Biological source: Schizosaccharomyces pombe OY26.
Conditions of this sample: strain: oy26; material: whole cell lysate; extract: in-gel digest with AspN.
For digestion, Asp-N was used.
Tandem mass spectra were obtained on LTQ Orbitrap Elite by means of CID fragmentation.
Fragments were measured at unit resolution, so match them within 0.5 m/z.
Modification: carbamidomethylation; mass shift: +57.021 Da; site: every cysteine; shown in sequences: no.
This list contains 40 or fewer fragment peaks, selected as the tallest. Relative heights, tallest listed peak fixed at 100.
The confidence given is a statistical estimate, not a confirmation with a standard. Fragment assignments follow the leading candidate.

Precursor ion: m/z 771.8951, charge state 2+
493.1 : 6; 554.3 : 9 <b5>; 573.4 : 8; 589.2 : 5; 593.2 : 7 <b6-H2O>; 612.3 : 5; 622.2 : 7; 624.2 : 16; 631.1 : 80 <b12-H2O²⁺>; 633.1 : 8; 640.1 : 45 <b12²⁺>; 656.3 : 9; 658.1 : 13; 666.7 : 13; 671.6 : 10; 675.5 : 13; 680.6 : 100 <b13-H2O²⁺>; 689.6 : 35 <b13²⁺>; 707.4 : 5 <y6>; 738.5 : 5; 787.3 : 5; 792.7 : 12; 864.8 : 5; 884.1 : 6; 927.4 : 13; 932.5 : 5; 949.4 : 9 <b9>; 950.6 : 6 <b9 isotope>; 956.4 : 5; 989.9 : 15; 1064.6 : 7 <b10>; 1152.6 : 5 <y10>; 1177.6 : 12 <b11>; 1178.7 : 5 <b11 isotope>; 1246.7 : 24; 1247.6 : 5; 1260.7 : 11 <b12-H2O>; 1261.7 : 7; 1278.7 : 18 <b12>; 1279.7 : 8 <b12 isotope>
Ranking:
1. DGAFYGPKIDITVF (prob. 99%)
Modifications: none
Intensity explained: 62%
Backbone bonds with an ion: 8 of 13
Protein match: Threonine--tRNA ligase, cytoplasmic (ths1, P87144)
Taxon: Schizosaccharomyces pombe
Precursor neutral mass: 1541.776 Da
Stretches of unproven order: D1-F4, G6-K8